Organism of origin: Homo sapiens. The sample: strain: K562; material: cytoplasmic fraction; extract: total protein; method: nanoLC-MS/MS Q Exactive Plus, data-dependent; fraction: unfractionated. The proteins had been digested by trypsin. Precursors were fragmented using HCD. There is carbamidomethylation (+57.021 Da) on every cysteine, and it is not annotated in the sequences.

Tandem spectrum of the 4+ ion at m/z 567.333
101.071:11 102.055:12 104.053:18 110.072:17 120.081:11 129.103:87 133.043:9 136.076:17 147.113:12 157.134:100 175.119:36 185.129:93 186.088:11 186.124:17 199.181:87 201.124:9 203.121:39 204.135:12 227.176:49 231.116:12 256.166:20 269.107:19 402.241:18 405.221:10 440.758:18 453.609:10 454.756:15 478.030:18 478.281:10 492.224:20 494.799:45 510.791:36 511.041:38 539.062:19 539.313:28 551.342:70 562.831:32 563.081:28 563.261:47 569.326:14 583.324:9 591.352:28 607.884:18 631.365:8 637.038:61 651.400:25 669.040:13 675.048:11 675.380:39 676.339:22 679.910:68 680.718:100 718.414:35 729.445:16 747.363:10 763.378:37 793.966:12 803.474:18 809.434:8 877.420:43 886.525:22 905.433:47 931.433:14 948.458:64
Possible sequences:
* LLMHGKEVGSIIGKKGESVKR 99%
Modifications: none
Formula: C99H176N30O28S
Calculated mass: 2265.2991 Da
Matched intensity: 58%
Protein's organism: Homo sapiens
Residues whose order the peaks leave open: G5-K6, G13-K14, G16-K20
Ions assigned:
102.055: E immonium
104.053: M immonium
110.072: H immonium
175.119: y1
186.124: internal-GK
199.181: a2
201.124: internal-SI
227.176: b2
269.107: internal-MH
402.241: y7++
405.221: b7++
453.609: y13+++
454.756: b8++
478.030: y18++++
478.281: y18++++ iso1
494.799: y9++
510.791: y19++++
511.041: y19++++ iso1
539.062: y20++++
539.313: y20++++ iso1
551.342: y10++
562.831: precursor-H2O++++
563.081: precursor-NH3++++
583.324: b11++
591.352: y17+++
607.884: y11++
637.038: y18+++
651.400: y12++
675.380: y6
679.910: y13++
680.718: y19+++
718.414: y20+++
729.445: y14++
793.966: y15++
803.474: y7
809.434: b7
886.525: y17++